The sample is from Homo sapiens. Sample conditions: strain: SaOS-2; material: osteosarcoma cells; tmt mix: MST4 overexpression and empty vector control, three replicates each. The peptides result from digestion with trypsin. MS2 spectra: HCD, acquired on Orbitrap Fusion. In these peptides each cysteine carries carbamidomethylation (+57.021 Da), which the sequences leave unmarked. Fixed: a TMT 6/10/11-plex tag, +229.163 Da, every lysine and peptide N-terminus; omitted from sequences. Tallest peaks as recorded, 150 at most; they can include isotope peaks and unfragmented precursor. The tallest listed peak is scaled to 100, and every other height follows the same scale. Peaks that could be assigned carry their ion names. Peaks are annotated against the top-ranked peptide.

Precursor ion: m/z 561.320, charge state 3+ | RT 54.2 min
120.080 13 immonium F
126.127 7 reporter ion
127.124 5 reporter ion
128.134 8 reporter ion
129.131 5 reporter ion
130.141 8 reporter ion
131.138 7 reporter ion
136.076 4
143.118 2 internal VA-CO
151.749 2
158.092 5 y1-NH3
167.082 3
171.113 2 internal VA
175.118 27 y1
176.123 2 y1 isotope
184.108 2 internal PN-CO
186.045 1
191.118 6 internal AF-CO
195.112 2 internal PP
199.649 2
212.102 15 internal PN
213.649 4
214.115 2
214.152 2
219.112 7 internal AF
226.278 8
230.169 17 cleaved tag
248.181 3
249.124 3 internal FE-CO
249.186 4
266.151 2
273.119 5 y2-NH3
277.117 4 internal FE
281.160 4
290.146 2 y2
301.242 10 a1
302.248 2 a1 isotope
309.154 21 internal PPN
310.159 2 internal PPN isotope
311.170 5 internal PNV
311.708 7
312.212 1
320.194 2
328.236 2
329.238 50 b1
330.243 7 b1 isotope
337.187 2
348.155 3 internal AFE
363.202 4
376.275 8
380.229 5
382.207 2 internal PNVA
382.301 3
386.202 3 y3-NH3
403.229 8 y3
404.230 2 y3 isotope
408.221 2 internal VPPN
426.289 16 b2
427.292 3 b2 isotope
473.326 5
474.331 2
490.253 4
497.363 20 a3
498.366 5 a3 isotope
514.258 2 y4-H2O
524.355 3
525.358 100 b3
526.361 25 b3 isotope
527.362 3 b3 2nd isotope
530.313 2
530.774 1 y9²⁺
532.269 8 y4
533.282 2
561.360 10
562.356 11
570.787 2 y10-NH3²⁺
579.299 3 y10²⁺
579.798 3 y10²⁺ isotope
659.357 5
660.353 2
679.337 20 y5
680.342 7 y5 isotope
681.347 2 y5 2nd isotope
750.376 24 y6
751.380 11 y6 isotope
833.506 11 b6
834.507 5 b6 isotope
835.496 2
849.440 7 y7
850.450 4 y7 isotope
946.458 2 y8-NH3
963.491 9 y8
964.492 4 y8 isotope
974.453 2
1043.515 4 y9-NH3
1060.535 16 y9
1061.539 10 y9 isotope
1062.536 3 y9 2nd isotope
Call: VPVPPNVAFELDR
Reliability: 0.99
Bond coverage: 12 of 12
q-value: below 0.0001
Protein match: Rho guanine nucleotide exchange factor 1 (ARHGEF1, Q92888)
Position in protein: 112-124
Species: Homo sapiens
Residues whose order the peaks leave open: none